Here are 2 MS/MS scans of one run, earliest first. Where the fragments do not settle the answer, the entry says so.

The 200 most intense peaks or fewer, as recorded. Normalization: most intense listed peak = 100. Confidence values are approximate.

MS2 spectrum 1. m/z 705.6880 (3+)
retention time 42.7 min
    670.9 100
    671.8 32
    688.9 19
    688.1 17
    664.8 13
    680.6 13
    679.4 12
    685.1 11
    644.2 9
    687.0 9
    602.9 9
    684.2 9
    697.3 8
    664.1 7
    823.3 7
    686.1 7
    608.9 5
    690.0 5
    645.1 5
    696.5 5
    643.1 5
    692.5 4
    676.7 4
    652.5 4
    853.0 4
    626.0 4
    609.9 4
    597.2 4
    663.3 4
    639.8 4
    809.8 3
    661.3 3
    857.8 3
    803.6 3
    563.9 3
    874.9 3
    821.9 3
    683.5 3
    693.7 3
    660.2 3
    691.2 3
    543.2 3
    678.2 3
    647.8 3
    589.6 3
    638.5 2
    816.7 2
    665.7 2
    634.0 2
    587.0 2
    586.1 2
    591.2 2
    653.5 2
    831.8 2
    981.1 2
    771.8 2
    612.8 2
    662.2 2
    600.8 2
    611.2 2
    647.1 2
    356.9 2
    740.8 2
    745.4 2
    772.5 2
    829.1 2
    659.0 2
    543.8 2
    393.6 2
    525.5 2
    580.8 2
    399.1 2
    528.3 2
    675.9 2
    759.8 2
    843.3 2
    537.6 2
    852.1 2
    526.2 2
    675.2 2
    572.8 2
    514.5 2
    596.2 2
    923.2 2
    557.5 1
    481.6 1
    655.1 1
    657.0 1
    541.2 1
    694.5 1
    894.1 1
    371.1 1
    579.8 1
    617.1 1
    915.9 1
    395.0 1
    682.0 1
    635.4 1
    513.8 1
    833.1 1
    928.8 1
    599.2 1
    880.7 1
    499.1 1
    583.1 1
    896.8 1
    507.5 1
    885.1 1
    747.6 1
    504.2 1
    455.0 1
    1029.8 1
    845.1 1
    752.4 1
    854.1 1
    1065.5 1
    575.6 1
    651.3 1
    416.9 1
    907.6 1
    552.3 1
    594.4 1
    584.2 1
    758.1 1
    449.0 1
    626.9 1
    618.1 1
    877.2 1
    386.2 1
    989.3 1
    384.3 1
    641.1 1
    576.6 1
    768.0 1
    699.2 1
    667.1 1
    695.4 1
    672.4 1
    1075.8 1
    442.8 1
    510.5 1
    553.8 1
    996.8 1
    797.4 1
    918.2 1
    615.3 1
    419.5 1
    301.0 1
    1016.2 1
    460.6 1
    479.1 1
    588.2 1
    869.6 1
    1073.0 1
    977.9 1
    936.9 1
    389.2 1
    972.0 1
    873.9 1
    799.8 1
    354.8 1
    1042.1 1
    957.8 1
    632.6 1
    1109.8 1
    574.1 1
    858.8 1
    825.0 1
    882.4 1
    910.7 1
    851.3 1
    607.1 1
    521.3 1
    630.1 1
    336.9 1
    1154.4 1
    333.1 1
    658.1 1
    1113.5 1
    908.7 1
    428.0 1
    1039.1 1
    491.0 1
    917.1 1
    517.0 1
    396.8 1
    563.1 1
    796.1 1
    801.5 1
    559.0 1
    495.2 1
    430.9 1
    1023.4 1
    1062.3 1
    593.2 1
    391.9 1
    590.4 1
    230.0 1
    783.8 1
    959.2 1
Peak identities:
- y12++, 688.1
- y18+++, 687.0
Best candidate: GVEPKTEC(+57.02)ERLAGTESPVR
Confidence in the match: 30%

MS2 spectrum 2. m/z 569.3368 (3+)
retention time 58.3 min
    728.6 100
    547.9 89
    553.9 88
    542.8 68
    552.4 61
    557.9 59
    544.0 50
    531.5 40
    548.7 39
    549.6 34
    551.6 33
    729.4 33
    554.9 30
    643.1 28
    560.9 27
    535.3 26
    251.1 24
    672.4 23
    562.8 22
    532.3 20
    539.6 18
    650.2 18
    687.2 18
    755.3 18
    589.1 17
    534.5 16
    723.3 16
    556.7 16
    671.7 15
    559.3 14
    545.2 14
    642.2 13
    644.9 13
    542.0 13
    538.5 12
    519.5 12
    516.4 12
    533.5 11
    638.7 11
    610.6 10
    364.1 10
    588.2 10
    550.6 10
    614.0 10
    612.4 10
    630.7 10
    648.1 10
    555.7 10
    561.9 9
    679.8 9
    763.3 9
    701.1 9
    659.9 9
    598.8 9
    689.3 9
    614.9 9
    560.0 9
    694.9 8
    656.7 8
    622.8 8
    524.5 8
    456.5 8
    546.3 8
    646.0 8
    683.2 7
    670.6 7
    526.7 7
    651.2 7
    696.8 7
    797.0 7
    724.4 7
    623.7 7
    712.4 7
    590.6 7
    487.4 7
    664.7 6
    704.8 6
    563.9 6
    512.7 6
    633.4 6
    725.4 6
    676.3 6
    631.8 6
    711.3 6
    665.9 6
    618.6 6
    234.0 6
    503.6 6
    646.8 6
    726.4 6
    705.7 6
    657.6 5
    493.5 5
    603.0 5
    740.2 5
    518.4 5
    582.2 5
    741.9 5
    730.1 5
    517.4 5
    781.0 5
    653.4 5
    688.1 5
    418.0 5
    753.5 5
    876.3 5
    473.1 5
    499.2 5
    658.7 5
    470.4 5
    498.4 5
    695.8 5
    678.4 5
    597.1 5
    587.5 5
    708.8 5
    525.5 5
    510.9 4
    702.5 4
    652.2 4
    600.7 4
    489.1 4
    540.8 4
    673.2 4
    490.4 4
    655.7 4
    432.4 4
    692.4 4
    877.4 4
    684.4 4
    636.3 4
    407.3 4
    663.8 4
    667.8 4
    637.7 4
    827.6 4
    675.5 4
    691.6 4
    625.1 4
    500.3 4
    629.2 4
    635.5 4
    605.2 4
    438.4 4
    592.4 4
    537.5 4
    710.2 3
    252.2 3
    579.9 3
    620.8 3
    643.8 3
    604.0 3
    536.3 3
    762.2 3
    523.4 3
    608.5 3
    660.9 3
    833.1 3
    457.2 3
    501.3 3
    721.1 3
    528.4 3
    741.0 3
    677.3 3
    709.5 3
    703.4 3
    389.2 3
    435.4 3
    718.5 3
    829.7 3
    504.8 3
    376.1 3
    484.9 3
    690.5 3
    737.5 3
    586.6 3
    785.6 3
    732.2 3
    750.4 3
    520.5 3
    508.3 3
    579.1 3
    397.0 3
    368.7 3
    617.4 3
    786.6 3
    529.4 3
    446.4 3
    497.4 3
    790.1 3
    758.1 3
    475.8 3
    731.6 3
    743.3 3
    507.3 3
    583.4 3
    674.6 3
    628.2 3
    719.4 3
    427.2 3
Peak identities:
- y6, 687.2
- y10++, 557.9
- y13++ +LVE, 728.6
- b2 +LH, 251.1
- b3 +L, 364.1
- b10++, 588.2
- b11++ +I, 644.9
- y14+++ or y5, 531.5
- y6 iso1, 688.1
Best candidate: LHLVESLLNRIPSSK
Confidence in the match: 60%

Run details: Proteolysis was carried out with trypsin. Fragmentation method: CID. The fragment scans are low resolution (about ±0.5 m/z).